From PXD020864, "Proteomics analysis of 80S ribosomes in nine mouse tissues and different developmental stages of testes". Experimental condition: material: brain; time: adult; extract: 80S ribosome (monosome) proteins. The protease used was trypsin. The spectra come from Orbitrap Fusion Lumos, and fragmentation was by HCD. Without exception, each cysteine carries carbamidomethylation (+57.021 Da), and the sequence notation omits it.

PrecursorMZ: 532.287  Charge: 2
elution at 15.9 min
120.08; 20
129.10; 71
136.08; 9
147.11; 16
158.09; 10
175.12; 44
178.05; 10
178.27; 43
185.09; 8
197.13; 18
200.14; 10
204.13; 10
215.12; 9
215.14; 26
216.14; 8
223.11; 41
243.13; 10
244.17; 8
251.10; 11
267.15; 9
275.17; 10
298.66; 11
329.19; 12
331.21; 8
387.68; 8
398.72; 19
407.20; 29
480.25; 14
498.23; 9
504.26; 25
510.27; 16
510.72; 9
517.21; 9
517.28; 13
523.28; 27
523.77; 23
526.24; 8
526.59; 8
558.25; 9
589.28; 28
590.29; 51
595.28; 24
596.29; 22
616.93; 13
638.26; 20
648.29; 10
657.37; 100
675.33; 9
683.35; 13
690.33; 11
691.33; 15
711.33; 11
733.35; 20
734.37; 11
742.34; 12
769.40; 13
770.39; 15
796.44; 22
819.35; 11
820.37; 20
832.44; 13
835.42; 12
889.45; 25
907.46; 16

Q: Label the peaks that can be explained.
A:
- 136.08: Y immonium
- 158.09: y1-NH3
- 175.12: y1
- 215.12: y2-NH3
- 223.11: a2
- 251.10: b2
- 329.19: y6(2+)
- 331.21: y3
- 398.72: y7-NH3(2+)
- 407.20: b3
- 480.25: y8-NH3(2+)
- 504.26: b4
- 523.28: precursor-H2O(2+)
- 523.77: precursor-NH3(2+)
- 657.37: y6
- 733.35: b6
- 796.44: y7-NH3
- 832.44: b7
- 889.45: b8

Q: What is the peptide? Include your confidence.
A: SYRPTQVGR
Chance of being right: 0.95

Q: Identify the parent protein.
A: Tenascin-R (Tnr, Q8BYI9), residues 897 to 905.